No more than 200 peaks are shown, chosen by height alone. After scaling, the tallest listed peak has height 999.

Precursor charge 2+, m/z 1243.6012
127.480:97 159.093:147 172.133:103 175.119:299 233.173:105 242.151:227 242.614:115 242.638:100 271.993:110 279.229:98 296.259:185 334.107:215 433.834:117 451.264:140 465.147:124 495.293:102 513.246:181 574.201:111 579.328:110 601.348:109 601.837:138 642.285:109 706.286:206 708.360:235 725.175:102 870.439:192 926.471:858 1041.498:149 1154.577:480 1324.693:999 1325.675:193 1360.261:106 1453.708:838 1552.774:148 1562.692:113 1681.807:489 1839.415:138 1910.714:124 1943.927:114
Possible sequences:
1. AGLMGM[+15.9949]EVEVEGILDAFEQYLR (70%)
2. AGLM[+15.9949]GMEVEVEGILDAFEQYLR (30%)
Positional isomers that this scan does not fully resolve.
Protein match: Sodium stibogluconate resistance protein (Tb07.27E10.660, Q57ZF5) | Position in protein: 197-218 | Taxon: Trypanosoma brucei | Precursor neutral mass: 2485.188 Da
Fragment ions (best match):
  175.119 y1
  242.151 b3
  334.107 int GM[+15.9949]E
  451.264 y3
  465.147 int MGM[+15.9949]E
  513.246 b6-CH4SO
  579.328 y4
  642.285 b7-CH4SO
  706.286 b7
  708.360 y5
  926.471 y7
  1041.498 y8
  1154.577 y9
  1324.693 y11
  1453.708 y12
  1552.774 y13
  1681.807 y14

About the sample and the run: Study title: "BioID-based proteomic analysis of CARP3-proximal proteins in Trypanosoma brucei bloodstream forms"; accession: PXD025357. The sample material stems from Trypanosoma brucei. The sample: material: cells; time: bloodstream form. Digest: trypsin. Instrument of acquisition: Q Exactive. Fragment peaks have been charge-reduced to 1+ wherever their charge could be determined.